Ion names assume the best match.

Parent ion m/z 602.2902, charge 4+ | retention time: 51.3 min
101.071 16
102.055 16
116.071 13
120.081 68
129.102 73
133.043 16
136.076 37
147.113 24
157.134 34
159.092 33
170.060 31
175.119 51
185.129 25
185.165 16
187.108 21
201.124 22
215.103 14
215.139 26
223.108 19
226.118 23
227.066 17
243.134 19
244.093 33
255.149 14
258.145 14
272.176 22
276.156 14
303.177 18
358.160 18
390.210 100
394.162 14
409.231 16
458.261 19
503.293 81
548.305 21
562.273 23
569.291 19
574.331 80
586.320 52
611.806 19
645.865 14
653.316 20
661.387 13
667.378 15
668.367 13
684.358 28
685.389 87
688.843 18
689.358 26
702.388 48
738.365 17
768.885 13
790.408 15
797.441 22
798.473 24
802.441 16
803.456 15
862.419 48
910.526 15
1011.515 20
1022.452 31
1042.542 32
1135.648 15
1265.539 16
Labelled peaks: y1 at 175.119; y2 at 303.177; y3 at 390.210; y4 at 503.293; y5 at 574.331; y6 at 702.388; y7 at 862.419; y8 at 1022.452; y10 at 1265.539; b4 at 458.261; b5 at 586.320; b6 at 685.389; b7 at 798.473; b9 at 1042.542; b5-NH3 at 569.291; b6-H2O at 667.378; b6-NH3 at 668.367; int. AL-CO at 157.134; int. AL at 185.129; int. DV-CO at 187.108; int. LS at 201.124; int. DV at 215.103; int. TL at 215.139; int. LE at 243.134; int. DQ at 244.093; int. LED at 358.160; imm(Q) at 101.071; imm(E) at 102.055; imm(C(cam)) at 133.043
Leading candidate: KTLDQVLEDVDQC(+57.02)C(+57.02)QALSQR
Reliability: 0.99
Formula: C97H164N30O37S2
Share of listed intensity explained: 56%
Bonds covered: 14 of 19
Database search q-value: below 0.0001
Organism: Homo sapiens
Neutral mass: 2405.132 Da
Residues whose order the peaks leave open: K1-D4, E8-D9, D11-Q12

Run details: Experimental condition: material: SDS-PAGE gel band of immunoprecipitate; treatment: immunoprecipitation with monoclonal antibody; extract: antibody pull-down, in-gel digest. enzyme=trypsin. Fragmentation used: HCD.